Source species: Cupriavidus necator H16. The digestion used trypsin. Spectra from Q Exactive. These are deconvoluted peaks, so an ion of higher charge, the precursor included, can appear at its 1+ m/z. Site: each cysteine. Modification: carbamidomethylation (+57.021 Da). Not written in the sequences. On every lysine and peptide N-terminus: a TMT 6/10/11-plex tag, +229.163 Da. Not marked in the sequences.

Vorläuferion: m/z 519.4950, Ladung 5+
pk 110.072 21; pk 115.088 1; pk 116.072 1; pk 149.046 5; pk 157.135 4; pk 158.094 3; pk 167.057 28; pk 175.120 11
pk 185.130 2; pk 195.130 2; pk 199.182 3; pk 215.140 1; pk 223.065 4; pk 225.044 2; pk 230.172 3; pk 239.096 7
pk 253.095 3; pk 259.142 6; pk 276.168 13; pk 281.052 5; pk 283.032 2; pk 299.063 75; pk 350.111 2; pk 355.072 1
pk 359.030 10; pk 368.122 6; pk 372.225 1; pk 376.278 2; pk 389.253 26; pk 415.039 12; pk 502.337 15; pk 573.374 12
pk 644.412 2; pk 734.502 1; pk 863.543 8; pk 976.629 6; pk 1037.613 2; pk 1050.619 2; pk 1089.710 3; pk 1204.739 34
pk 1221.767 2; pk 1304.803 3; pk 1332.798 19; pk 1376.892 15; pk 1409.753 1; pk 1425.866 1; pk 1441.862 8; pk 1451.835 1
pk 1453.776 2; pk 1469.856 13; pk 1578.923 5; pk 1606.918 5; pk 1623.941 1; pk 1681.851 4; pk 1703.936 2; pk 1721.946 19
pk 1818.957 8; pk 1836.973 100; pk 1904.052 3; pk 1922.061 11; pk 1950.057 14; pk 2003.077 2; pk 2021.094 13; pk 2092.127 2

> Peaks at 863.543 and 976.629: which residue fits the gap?
Measured gap 113.086 versus residue mass 113.084: a match to leucine or isoleucine (L/I).

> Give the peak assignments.
110.072 [imm H], 157.135 [int LA-CO], 158.094 [y1-NH3], 175.120 [y1], 185.130 [int LA], 195.130 [y3++], 215.140 [int IT], 230.172 [cleaved tag], 253.095 [int HD], 259.142 [y2-NH3], 276.168 [y2], 368.122 [int HDD], 372.225 [y3-NH3], 389.253 [y3], 502.337 [y4], 573.374 [y5], 644.412 [y6], 734.502 [b2], 863.543 [b3], 976.629 [b4], 1089.710 [b5], 1204.739 [b6], 1304.803 [a7], 1332.798 [b7], 1441.862 [a8], 1469.856 [b8], 1578.923 [a9], 1606.918 [b9], 1703.936 [b10-H2O], 1721.946 [b10], 1818.957 [b11-H2O], 1836.973 [b11], 1922.061 [a12], 1950.057 [b12], 2003.077 [b13-H2O], 2021.094 [b13], 2092.127 [b14]

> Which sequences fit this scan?
FKELLDQHHDDLAALITR (prob. 99%)

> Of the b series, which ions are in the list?
b2, b3, b4, b5, b6, b7, b8, b9, b10, b11, b12, b13 and b14.

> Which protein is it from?
methylmalonate-semialdehyde dehydrogenase (CoA acylating) (mmsA2, Q0K5K0), residues 83 to 100 (other genes whose proteins hold it: 1).